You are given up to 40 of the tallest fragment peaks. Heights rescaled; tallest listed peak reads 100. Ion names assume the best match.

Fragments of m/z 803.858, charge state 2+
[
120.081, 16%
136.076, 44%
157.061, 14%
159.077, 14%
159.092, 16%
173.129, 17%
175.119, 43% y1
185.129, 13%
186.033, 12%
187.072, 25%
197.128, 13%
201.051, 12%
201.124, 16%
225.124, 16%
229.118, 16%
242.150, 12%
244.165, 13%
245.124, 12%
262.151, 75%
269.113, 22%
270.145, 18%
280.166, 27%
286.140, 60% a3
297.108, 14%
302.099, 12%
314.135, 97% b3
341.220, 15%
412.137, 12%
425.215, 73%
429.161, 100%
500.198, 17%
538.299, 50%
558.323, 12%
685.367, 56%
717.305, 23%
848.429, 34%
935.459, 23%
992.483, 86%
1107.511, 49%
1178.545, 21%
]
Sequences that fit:
1. EPSAAERRTC(+57.02)GGC(+57.02)R (0.60)

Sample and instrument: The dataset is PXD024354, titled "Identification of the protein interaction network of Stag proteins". The sample derives from Homo sapiens. Recorded for this sample: strain: HCT116 RAD21-mAID-mClover OsTIR1; material: chromatin-bound protein immunoprecipitate. Enzymatic digestion was performed using trypsin. Acquisition instrument: Q Exactive. Fragment peaks have been charge-reduced to 1+ wherever their charge could be determined.